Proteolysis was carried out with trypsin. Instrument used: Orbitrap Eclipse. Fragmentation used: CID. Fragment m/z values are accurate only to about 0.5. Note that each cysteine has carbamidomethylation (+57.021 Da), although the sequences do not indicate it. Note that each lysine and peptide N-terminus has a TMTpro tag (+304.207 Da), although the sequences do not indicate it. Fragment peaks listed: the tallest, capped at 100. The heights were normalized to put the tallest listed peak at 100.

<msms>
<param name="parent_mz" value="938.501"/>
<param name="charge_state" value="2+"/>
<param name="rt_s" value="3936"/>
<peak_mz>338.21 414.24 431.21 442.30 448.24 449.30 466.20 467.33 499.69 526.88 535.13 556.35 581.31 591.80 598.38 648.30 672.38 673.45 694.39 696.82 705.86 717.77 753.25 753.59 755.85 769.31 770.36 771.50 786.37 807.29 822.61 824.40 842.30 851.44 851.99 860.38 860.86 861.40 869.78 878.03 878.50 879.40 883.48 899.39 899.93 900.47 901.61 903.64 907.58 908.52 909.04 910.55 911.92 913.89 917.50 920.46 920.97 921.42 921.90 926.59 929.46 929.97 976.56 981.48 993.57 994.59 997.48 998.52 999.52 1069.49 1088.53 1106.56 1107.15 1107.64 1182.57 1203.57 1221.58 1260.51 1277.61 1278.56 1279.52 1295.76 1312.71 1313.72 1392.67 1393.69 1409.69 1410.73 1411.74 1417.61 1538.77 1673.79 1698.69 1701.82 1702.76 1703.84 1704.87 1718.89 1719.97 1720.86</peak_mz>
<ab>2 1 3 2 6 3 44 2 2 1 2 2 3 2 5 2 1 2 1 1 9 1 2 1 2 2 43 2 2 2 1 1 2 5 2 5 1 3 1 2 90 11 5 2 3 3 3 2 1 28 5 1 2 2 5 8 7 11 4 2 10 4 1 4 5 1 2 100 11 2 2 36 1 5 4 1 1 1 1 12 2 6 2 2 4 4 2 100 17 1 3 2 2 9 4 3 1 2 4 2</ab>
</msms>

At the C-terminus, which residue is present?
Arginine (R)

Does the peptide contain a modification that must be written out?
No, none to report.

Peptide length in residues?
Its length is 13 residues.

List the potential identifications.
1. HRGDIDAILDQYR (99%)

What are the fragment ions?
b10 1410.73 | b6 998.52 | y7 878.50 | y3 466.20 | b4 770.36 | y9 1106.56 | b10 13C 1411.74 | y11 1278.56 | y7 13C 879.40 | b6 13C 999.52 | precursor-H2O²⁺ 929.46 | b10²⁺ 705.86 | b12 1701.82 | b9 1295.76 | y3-H2O 448.24 | y7-H2O 860.38 | b12²⁺ 851.44 | y8 993.57 | b2 598.38 | b5 883.48 | b12 13C 1702.76 | b6-NH3 981.48 | b8 1182.57 | b10-NH3 1393.69 | b10-H2O 1392.67 | b11 1538.77 | y3-H2O 13C 449.30 | b8²⁺ 591.80 | b4 13C 771.50 | y3 13C 467.33 | y11 13C 1279.52 | y8 13C 994.59